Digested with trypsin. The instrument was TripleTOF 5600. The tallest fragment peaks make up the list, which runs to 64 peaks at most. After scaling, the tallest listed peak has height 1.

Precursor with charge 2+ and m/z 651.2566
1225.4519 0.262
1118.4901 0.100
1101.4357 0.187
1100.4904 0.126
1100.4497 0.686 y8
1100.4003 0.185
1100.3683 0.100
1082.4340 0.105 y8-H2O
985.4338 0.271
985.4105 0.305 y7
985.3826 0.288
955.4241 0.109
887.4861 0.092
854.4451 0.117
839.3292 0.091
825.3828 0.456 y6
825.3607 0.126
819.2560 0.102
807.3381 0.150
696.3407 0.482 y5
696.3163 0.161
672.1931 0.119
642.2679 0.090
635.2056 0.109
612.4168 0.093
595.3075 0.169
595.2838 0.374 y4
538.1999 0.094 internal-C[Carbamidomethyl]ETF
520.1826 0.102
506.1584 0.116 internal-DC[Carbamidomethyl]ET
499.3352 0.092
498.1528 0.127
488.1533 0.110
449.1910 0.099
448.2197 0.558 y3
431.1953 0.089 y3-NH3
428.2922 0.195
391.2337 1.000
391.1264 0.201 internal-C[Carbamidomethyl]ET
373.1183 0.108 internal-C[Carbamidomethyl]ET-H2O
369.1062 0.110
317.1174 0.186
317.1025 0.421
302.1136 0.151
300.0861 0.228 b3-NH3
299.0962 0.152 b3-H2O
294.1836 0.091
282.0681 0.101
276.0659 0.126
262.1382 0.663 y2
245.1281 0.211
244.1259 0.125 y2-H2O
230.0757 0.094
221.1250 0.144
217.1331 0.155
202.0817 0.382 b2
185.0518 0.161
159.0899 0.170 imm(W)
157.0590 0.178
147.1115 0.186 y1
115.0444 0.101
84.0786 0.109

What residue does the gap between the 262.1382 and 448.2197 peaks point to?
The spacing of 186.0815 matches tryptophan (W), whose residue mass is 186.0793.

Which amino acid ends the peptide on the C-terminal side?
Lysine, i.e. K.

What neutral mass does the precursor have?
Multiplying (m/z − 1.00728) by 2 gives a neutral mass of 1300.499 Da.

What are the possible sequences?
SNDC[Carbamidomethyl]ETFWDK
Conf.: 99%
Next best: -

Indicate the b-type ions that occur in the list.
b2.